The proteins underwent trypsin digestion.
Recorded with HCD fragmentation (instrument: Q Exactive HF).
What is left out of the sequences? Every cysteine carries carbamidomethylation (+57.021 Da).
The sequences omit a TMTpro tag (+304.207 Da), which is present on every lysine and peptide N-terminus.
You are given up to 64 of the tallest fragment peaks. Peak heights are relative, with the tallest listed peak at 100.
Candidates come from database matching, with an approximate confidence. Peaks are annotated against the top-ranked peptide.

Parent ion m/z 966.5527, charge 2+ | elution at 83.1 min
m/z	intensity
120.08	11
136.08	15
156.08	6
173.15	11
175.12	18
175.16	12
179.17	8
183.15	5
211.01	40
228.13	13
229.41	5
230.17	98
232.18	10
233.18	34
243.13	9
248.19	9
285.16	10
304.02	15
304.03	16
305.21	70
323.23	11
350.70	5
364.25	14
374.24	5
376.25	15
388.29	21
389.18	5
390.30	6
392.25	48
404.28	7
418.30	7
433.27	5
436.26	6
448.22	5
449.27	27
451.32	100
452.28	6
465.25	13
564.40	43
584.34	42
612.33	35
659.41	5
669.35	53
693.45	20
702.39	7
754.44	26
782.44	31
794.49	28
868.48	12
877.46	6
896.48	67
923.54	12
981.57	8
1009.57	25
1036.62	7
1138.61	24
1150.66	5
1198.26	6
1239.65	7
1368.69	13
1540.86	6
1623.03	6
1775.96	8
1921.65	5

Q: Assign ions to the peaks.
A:
136.08,immonium Y
228.13,internal LN
243.13,internal LE
285.16,internal GLN
305.21,tag ion
364.25,a1
392.25,b1
448.22,internal YGLN
449.27,b2
451.32,y1
564.40,y2
584.34,a3
612.33,b3
669.35,b4
693.45,y3
754.44,a5
782.44,b5
794.49,y4
868.48,a6
896.48,b6
923.54,y5
981.57,a7
1009.57,b7
1036.62,y6
1138.61,b8
1150.66,y7
1239.65,b9
1368.69,b10
1540.86,y11

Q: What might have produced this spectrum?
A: SGYGLNLETELK
Probability correct: 99%
Not ruled out: none found